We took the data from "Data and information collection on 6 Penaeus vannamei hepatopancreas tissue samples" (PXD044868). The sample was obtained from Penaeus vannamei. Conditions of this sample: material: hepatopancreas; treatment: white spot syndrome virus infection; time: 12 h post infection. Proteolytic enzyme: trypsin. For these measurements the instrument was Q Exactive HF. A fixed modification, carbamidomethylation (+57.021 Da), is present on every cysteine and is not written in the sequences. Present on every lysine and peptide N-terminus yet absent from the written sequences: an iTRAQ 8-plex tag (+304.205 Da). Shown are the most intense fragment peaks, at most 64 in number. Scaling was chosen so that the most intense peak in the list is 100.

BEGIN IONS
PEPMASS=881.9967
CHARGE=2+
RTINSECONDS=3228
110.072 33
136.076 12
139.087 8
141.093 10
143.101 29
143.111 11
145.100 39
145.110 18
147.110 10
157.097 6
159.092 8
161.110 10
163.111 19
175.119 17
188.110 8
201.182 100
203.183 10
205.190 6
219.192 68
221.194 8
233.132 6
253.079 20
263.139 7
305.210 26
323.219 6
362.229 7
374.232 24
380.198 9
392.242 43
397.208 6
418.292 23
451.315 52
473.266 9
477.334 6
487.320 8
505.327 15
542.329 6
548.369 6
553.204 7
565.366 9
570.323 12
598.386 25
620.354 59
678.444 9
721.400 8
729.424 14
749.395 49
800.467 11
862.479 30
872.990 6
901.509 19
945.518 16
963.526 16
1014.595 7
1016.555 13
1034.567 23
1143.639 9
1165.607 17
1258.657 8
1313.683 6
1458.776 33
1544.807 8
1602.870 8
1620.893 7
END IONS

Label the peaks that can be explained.
451.315  y1
598.386  y2
729.424  y3
800.467  y4
901.509  y5
1014.595  y6
1143.639  y7
1258.657  y8
392.242  b1
505.327  b2
620.354  b3
749.395  b4
862.479  b5
963.526  b6
1034.567  b7
1165.607  b8
487.320  b2-H2O
945.518  b6-H2O
1016.555  b7-H2O
477.334  a2
721.400  a4
872.990  prec-H2O^2+
305.210  whole tag

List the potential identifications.
* SIDEITAMFK: 99%

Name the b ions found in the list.
b1, b2, b3, b4, b5, b6, b7 and b8.

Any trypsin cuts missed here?
No missed cleavages.

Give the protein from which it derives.
Major facilitator superfamily (MFS) profile domain-containing protein (C7M84_023555, A0A3R7NC82), residues 468 to 477.